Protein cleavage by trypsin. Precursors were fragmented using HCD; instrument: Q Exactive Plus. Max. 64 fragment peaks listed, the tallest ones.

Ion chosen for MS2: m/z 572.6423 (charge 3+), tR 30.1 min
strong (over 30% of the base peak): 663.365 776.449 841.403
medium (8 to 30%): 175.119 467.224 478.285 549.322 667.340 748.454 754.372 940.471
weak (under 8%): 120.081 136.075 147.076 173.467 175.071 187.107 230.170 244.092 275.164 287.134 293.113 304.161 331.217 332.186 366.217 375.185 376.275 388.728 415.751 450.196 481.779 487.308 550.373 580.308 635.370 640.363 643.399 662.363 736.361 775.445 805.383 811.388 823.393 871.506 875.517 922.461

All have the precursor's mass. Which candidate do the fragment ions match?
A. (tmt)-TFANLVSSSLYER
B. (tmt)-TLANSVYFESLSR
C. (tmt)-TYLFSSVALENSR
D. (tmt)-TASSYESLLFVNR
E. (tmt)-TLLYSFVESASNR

Answer: A, (tmt)-TFANLVSSSLYER.

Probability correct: 99%
Identified fragments:
b4 663.365
y7 841.403
b5 776.449
y6 754.372
b3 549.322
y8 940.471
y5 667.340
b2 478.285
a5 748.454
y3 467.224
y1 175.119
y4 580.308
y7-H2O 823.393
a4 635.370
b6 875.517
y3-NH3 450.196
immonium F 120.081
y2-NH3 287.134
b1 331.217
y8-H2O 922.461
whole tag 230.170
y2 304.161
immonium Y 136.075
internal SS-CO 147.076
internal YE 293.113
internal VS 187.107
internal SS 175.071
internal SSSL 375.185
y6-H2O 736.361